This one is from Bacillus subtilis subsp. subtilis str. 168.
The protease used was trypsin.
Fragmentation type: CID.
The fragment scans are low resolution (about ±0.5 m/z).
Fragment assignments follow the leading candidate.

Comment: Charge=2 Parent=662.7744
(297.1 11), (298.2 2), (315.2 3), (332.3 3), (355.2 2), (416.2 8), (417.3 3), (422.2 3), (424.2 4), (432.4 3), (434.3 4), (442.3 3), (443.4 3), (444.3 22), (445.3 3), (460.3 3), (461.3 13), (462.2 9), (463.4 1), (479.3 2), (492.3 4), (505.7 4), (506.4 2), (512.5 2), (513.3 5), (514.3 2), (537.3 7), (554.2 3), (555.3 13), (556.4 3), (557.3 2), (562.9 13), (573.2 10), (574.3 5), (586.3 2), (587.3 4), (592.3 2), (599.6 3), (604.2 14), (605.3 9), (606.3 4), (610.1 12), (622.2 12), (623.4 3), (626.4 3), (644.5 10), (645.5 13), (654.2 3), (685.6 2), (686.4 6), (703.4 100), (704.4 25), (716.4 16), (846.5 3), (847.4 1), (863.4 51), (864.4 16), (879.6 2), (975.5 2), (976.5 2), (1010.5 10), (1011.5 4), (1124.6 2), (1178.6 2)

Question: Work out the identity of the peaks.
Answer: 703.4 (y6), 863.4 (y7), 704.4 (y6 isotope), 444.3 (b4-18), 864.4 (y7 isotope), 604.2 (b5-18), 562.9 (y9^2), 622.2 (b5), 297.1 (b3-18), 1010.5 (y8), 462.2 (b4), 686.4 (y6-17), 492.3 (y4), 434.3 (a4), 1011.5 (y8 isotope), 505.7 (y8^2), 432.4 (y7^2), 332.3 (y3), 623.4 (b5 isotope), 463.4 (b4 isotope)

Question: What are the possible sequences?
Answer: EANFC[Carbamidomethyl]PNC[Carbamidomethyl]GQK - confident

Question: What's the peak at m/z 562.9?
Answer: It is y9^2 at m/z 562.9: the last 9 residues (NFCPNCGQK), charge 2+.

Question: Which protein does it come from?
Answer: Uncharacterized protein YdjI (ydjI, O34789), residues 311 to 321.